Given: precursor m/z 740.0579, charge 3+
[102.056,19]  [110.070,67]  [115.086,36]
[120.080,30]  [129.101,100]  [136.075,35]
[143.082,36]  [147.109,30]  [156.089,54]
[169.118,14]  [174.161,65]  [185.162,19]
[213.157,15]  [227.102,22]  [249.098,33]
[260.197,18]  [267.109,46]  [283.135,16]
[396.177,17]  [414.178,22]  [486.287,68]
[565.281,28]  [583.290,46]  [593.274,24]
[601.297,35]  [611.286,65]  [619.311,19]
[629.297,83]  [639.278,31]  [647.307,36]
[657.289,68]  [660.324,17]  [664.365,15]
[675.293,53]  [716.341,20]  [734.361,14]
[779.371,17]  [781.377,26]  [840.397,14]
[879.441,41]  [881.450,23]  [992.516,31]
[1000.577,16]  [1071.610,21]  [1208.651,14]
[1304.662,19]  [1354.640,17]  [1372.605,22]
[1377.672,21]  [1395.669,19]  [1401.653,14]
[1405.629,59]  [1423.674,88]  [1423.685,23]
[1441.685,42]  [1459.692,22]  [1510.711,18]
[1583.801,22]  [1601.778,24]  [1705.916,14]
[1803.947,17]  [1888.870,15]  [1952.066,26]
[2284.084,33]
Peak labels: 486.29 is y4, 110.07 is H immonium, 267.11 is b2, 601.30 is b11-NH3^2+, 249.10 is b2-H2O, 120.08 is F immonium, 565.28 is b10-H2O^2+, 1952.07 is y18, 1601.78 is b15-H2O, 414.18 is b3, 1071.61 is y10, 102.06 is a1, 260.20 is y2, 1000.58 is y9, 840.40 is b7, 1208.65 is y11, 1705.92 is y16, 1401.65 is b13-H2O
Proposed peptide: EHFVNNVVAHASNISIPEIK
Assignment confidence: 90%
Runners-up: n/a
PTMs: none
Formula: C99H156N28O30
Intensity explained: 25%
Bonds covered: 9 of 19
Neutral mass: 2217.152 Da

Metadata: Peptides were generated by digestion with trypsin.